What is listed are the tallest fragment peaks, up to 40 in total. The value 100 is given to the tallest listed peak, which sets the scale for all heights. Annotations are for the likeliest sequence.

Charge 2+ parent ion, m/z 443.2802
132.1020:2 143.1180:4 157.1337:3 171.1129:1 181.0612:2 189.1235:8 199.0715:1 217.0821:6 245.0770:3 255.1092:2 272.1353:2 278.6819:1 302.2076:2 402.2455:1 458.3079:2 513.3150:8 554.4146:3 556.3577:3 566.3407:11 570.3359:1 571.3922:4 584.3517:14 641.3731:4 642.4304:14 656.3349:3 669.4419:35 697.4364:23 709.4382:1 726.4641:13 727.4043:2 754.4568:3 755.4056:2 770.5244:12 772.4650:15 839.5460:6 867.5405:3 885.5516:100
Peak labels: 132.10 y1; 171.11 y2-H2O; 189.12 y2; 255.11 b2-NH3; 272.14 b2; 302.21 y3; 513.32 b4; 556.36 a5; 566.34 b5-H2O; 584.35 b5; 669.44 a6; 697.44 b6; 726.46 a7; 754.46 b7; 770.52 y7; 885.55 parent
Putative peptide: DRLKAIGL
Estimated probability: 0.99
Runners-up: none
Mods: none | Molecular formula: C39H72N12O11 | Precursor mass error: +1.7 ppm | Matched intensity: 75% | Protein: Ribonuclease P protein subunit p38 (RPP38, P78345) | Protein positions: 50-57 | Observed mass: 884.546 Da
Likely also present: DEAIRAVL (2+, m/z 443.75): 245.08 b2; 458.31 y4; 571.39 y5; 642.43 y6; 656.33 b6; 755.41 b7

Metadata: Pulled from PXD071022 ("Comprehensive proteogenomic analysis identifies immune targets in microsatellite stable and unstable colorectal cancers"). The sample under study is from Homo sapiens. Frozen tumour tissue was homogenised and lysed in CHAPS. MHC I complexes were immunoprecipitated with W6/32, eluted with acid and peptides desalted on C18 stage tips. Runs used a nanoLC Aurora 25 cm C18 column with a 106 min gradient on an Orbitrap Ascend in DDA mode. Recorded for this sample: material: primary tumor tissue (colon); clinical group: colorectal adenocarcinoma; extract: HLA class I peptides (W6/32 immunoprecipitation). Digestion enzyme: none used. Acquisition was done on Orbitrap Ascend.